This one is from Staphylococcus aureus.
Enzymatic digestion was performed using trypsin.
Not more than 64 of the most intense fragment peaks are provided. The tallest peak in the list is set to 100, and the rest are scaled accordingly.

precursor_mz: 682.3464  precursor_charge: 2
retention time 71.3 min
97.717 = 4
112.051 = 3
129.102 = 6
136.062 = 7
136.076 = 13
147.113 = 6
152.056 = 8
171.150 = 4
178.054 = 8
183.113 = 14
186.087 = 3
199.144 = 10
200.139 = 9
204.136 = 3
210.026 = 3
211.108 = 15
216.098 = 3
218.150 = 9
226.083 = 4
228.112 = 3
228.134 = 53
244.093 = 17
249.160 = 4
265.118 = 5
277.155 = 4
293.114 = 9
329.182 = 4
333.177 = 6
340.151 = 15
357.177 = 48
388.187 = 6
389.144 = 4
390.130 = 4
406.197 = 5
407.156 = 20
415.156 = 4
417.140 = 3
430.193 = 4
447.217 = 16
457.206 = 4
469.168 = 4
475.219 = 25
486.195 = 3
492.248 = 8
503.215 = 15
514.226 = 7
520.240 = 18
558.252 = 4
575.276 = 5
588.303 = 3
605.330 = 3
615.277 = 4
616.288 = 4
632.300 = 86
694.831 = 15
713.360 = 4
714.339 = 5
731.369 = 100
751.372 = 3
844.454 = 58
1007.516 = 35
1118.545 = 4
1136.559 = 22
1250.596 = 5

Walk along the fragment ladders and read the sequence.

Precursor m/z = 682.3464, charge = 2+, neutral mass = 1362.678 Da.

y ions: C-terminus first, starting mass water plus a proton (19.018):
y1 147.113: +128.095 = K
y2 218.150: +71.037 = A
y3 333.177: +115.027 = D
y4 447.217: +114.040 = N
y5 575.276: +128.059 = Q
y6 632.300: +57.024 = G
y7 731.369: +99.069 = V
y8 844.454: +113.085 = L/I
y9 1007.516: +163.062 = Y
y10 1136.559: +129.043 = E
y11 1250.596: +114.037 = N
MH+ minus the last y ion: 113.09 = L/I

The b ladder begins at 1.007 (a proton) and is read from the N-terminus:
b2 228.134: +227.127 = a mass that would fit A + R, or L/I + N, or Q + V
b3 357.177: +129.043 = E
b4 520.240: +163.063 = Y

The sequence assigned to this spectrum is LNEYIVGQNDAK, and its computed mass is 1362.678 Da. These steps cannot tell L from I.

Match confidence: confident, 99%
Peaks accounted for: 129.102 y1-H2O, 136.076 imm Y, 147.113 y1, 186.087 int(GQ), 200.139 a2, 211.108 b2-NH3, 216.098 int(NE-CO), 218.150 y2, 226.083 int(NE-H2O), 228.134 b2, 244.093 int(NE), 249.160 int(YI-CO), 265.118 int(EY-CO), 277.155 int(YI), 293.114 int(EY), 329.182 a3, 333.177 y3, 340.151 b3-NH3, 357.177 b3, 388.187 int(EYI-H2O), 389.144 int(NEY-H2O), 406.197 int(EYI), 407.156 int(NEY), 415.156 int(GQND), 430.193 y4-NH3, 447.217 y4, 492.248 a4, 503.215 b4-NH3, 520.240 b4, 558.252 y5-NH3, 575.276 y5, 615.277 y6-NH3, 632.300 y6, 713.360 y7-H2O, 714.339 y7-NH3, 731.369 y7, 844.454 y8, 1007.516 y9, 1118.545 y10-H2O, 1136.559 y10, 1250.596 y11